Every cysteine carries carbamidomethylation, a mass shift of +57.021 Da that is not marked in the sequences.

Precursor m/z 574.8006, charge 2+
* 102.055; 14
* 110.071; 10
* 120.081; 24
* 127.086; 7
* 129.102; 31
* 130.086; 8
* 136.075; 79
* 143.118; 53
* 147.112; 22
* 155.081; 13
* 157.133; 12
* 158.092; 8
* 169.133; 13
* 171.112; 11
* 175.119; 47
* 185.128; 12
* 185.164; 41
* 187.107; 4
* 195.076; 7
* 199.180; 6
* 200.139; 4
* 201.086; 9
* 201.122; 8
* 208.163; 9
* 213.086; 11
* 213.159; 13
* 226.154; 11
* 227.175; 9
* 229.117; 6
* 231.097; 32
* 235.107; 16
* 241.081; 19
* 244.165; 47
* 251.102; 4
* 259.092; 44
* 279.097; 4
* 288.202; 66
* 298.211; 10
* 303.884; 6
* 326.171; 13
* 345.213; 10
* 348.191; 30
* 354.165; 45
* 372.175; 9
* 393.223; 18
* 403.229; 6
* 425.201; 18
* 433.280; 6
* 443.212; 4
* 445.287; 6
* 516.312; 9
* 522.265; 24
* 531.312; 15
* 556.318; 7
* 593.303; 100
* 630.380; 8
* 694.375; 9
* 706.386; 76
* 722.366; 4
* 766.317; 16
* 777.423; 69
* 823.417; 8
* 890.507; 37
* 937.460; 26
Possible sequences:
- EQ[Deamidated]LAIAEFAR (prob. 0.98)
Molecular formula: C51H81N13O17
Calculated monoisotopic mass: 1147.5873 Da
Precursor error: -0.6 ppm
Cleavages seen: 7 of 9
Source protein: T-complex protein 1 subunit alpha (TCP1, P17987)
Residues: 434-443
Observed mass: 1147.587 Da
What each peak is:
- a_1, 102.06
- imm. F, 120.08
- int. LA-CO, 157.13
- y_1-NH3, 158.09
- y_1, 175.12
- int. LA, 185.13
- int. AE, 201.09
- a_2, 231.10
- b_2-H2O, 241.08
- b_2, 259.09
- int. LAI, 298.21
- b_3-H2O, 354.17
- b_3, 372.18
- y_3, 393.22
- b_4-H2O, 425.20
- b_4, 443.21
- y_4, 522.27
- y_5, 593.30
- y_6, 706.39
- y_7, 777.42
- y_8, 890.51

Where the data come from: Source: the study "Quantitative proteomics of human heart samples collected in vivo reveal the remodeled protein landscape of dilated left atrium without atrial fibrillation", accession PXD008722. In terms of species, the sample is from Homo sapiens. Conditions of this sample: material: right atrium biopsy; clinical group: mitral valve regurgitation; fraction: 12. Digested with trypsin. Acquisition details: instrument Q Exactive, fragmentation HCD.